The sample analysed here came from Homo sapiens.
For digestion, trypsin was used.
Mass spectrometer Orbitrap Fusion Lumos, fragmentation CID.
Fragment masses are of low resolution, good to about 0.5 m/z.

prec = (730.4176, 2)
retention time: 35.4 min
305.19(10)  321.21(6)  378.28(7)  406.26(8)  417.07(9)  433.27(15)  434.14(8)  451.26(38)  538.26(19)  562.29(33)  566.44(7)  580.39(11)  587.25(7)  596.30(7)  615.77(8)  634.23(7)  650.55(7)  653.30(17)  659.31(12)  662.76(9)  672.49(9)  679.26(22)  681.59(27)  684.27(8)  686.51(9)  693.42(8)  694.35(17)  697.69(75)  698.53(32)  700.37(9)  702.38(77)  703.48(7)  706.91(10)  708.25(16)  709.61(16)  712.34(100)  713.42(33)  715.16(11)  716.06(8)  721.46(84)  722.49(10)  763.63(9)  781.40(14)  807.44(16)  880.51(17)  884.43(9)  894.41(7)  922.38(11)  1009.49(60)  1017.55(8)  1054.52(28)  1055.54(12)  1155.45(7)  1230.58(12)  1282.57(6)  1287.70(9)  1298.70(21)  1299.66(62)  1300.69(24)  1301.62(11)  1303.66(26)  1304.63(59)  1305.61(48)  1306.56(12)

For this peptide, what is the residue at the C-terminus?
K, lysine.

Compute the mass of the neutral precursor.
1458.821 Da; that is (m/z − 1.00728) times 2.

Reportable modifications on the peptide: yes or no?
Yes, list a TMTpro tag on the N-terminus and a TMTpro tag on K8.

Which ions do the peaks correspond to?
- y1 +K(tmtpro), 451.26
- y2 +D, 566.44
- y3 +S, 653.30
- y4 +Q, 781.40
- y5 +V, 880.51
- y7 +SS, 1054.52
- b1 +(tmtpro)-T, 406.26
- b3 +SS, 580.39
- b4 +V, 679.26
- b5 +Q, 807.44
- b6 +S, 894.41
- b7 +D, 1009.49
- y1-18, 433.27
- b3-18, 562.29
- a1, 378.28
- precursor-18(2+), 721.46
- y7 M+1, 1055.54

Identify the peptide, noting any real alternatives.
(tmtpro)-TSSVQSDK(tmtpro) 0.99

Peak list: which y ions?
y1, y2, y3, y4, y5 and y7.

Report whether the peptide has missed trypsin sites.
Zero missed sites.

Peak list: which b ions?
b1, b3, b4, b5, b6 and b7.

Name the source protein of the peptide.
NEDD4-binding protein 2 (N4BP2, Q86UW6), residues 810 to 817.